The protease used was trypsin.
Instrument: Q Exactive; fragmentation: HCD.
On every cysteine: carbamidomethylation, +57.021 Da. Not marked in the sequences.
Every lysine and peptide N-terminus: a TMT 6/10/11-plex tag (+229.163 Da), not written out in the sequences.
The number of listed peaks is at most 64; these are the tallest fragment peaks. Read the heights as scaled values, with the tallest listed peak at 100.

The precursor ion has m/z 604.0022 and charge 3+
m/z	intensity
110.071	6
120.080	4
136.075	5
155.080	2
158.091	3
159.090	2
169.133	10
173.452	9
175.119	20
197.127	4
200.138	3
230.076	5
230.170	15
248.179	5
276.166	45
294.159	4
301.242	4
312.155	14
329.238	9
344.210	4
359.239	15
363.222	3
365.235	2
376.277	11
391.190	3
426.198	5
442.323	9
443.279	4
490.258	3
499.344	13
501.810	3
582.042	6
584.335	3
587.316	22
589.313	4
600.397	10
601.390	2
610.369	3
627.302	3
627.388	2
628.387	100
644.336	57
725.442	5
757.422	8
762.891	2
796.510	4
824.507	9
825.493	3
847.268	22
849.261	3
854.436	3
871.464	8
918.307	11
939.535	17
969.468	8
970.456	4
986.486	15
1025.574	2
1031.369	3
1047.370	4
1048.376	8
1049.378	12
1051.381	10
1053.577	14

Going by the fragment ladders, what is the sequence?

With m/z 604.0022 and charge 3+, the precursor has a neutral mass of 1808.985 Da.

y ladder as read from the C-terminus, with water plus a proton (19.018) as the base:
y1 175.119: +156.101 = R
y2 276.166: +101.047 = T
y3 391.190: +115.024 = D
y4 490.258: +99.068 = V
y5 587.316: +97.058 = P
y6 644.336: +57.020 = G
y7 757.422: +113.086 = L/I
y8 871.464: +114.042 = N
y9 986.486: +115.022 = D
How far from the last y ion to MH+? 823.51 = residues left unassigned

b-ion series, N-terminus onward, starting at 1.007 (a proton):
b1 329.238: +328.231 = V with the terminal +229.16
b2 442.323: +113.085 = L/I
b3 499.344: +57.021 = G
b4 628.387: +129.043 = E
b5 725.442: +97.055 = P
b6 824.507: +99.065 = V
b7 939.535: +115.028 = D
b8 1053.577: +114.042 = N

Answer: the peptide is VLGEPVDNLGPVDTR, with calculated mass 1808.984 Da. Telling L from I takes more than these masses.

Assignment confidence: 0.99
Peak identities:
GP internal: 155.080
y1-NH3: 158.091
PV-CO internal: 169.133
y1: 175.119
PV internal: 197.127
DN internal: 230.076
tag ion: 230.170
y2: 276.166
y5^2+: 294.159
a1: 301.242
PVD internal: 312.155
b1: 329.238
y3: 391.190
PVDN internal: 426.198
b2: 442.323
y4: 490.258
b3: 499.344
y5: 587.316
b4: 628.387
y6: 644.336
b5: 725.442
y7: 757.422
a6: 796.510
b6: 824.507
y8-NH3: 854.436
y8: 871.464
b7: 939.535
y9-NH3: 969.468
y9: 986.486
b8: 1053.577